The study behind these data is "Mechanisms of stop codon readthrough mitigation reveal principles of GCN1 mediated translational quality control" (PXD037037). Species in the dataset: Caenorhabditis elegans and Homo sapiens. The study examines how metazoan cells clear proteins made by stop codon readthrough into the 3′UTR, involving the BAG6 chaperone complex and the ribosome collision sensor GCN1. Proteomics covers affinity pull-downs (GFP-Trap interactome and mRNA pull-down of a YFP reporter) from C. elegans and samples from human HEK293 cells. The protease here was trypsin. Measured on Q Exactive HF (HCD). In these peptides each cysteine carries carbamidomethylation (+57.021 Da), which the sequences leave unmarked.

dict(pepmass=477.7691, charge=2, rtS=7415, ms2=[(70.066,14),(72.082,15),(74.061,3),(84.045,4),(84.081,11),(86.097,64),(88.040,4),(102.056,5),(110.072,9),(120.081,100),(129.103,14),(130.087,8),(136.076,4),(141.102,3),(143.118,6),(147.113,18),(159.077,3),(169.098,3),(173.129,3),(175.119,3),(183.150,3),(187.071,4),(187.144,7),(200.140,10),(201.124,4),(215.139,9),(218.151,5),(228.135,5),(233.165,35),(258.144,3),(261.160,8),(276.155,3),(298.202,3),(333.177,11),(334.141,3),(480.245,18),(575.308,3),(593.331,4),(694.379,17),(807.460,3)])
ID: FLTLFGEK
Reliability: very strong, 99%
PTMs: none; Formula: C47H71N9O12; Calculated mass: 953.5222 Da; Mass error: +1.5 ppm; Share of listed intensity explained: 78%; Precursor neutral mass: 953.524 Da; Specificity: one end was not made by the enzyme
Fragment matches:
  74.061 Imm-T
  84.045 Imm-E-H2O
  84.081 Imm-K-NH3
  86.097 Imm-L/I
  102.056 Imm-E
  120.081 Imm-F
  129.103 y(1)-H2O
  130.087 y(1)-NH3
  147.113 y(1)
  159.077 internal GE-CO
  187.071 internal GE
  187.144 internal LT-CO
  215.139 internal LT
  233.165 a(2)
  258.144 y(2)-H2O
  261.160 b(2)
  276.155 y(2)
  333.177 y(3)
  334.141 internal FGE
  480.245 y(4)
  593.331 y(5)
  694.379 y(6)
  807.460 y(7)